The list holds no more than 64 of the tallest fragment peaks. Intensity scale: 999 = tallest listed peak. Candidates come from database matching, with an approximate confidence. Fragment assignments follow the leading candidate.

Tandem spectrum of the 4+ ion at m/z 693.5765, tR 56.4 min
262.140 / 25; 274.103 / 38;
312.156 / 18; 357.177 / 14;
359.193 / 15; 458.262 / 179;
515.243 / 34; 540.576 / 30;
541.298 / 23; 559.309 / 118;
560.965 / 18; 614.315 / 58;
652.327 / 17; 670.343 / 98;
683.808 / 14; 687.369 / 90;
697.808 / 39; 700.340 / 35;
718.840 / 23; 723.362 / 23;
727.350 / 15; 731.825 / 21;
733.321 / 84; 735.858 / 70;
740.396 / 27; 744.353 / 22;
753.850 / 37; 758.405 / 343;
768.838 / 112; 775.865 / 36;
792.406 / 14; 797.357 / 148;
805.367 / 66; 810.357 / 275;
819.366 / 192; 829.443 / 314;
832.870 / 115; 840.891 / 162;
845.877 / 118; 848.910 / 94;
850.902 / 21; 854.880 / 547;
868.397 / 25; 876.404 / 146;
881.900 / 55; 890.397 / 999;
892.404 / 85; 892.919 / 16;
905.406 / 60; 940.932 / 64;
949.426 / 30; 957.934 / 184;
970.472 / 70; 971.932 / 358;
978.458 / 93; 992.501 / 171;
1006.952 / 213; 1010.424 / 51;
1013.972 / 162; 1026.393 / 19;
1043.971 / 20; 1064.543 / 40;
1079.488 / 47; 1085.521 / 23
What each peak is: 262.140: y2 +DK | 458.262: y4 +PV | 559.309: y5 +T | 687.369: y6 +Q | 758.405: y7 +A | 829.443: y8 +A | 992.501: y9 +Y | 978.458: y20++ | 1013.972: y21++ +A | 1079.488: y22++ +M | 274.103: b3 +SAD | 515.243: b5 +IQ | 614.315: b6 +V | 1026.393: b10 | 541.298: y5-H2O | 670.343: y6-NH3 | 740.396: y7-H2O | 940.932: y19-H2O++ | 727.350: b7-H2O | 312.156: internal PVD | 357.177: internal DIQ
Shortlist:
1. SADIQVMAGDSPLAAATAAYAAQTPVDK with a calcium ion in place of two protons (+37.947 Da); the site is not settled (prob. 40%)

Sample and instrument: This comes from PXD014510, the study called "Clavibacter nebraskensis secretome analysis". The sample is from Clavibacter nebraskensis NCPPB 2581. Experimental condition: material: bacterial secretome; strain: DOAB232 (weakly aggressive); medium: tomato xylem sap (non-host). The proteins were cleaved with trypsin. Instrument: Q Exactive.